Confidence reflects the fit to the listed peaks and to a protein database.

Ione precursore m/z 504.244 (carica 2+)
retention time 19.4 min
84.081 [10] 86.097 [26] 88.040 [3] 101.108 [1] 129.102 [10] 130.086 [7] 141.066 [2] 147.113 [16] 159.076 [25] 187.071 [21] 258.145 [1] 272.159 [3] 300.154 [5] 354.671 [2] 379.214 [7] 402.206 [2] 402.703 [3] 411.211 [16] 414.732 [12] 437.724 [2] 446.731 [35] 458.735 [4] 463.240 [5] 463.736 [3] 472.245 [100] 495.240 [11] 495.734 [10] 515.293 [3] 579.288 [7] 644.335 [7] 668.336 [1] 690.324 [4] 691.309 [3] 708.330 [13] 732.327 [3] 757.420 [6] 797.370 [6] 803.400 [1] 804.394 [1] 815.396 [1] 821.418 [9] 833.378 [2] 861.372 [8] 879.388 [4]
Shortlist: {"DALERM[Oxidation]EK": "secure"}
Calculated monoisotopic mass: 1006.4753 Da | Intensity explained: 95% | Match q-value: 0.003 | Neutral mass: 1006.473 Da | Order taken from the database: R5-M6
Fragment annotation: precursor-CH4SO²⁺ 472.25, y7²⁺ 446.73, L/I immonium 86.10, a2 159.08, b2 187.07, y1 147.11, y6²⁺ 411.21, y5 708.33, y7-CH4SO²⁺ 414.73, precursor-H2O²⁺ 495.24, precursor-NH3²⁺ 495.73, K-NH3 immonium 84.08, y1-H2O 129.10, y6 821.42, b7 861.37, y1-NH3 130.09, y5-CH4SO 644.34, y6-CH4SO²⁺ 379.21, y4 579.29, y6-CH4SO 757.42, b7-CH4SO 797.37, b3 300.15, y5-H2O 690.32, a1 88.04, y4-CH4SO 515.29, a3 272.16, y6-NH3²⁺ 402.70, y5-NH3 691.31, b6 732.33, y7-H2O²⁺ 437.72, y5²⁺ 354.67, y6-H2O²⁺ 402.21, a7 833.38, y6-NH3 804.39, K immonium 101.11, y6-H2O 803.40, b6-CH4SO 668.34, y2-H2O 258.15

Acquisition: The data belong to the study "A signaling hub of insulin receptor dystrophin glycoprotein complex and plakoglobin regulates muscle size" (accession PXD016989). The sample was taken from Mus musculus. Anion exchange (Resource Q) peak fraction of mouse muscle plakoglobin complexes; SDS-PAGE, in-gel reduction, carbamidomethylation, trypsin digestion; C18 reverse-phase nanoLC, Q Exactive Plus, positive mode, top-10 HCD. Sample conditions: extract: anion exchange (Resource Q) protein complex fraction, SDS-PAGE lane in-gel digest. The digestion used trypsin. Tandem mass spectra were obtained by HCD.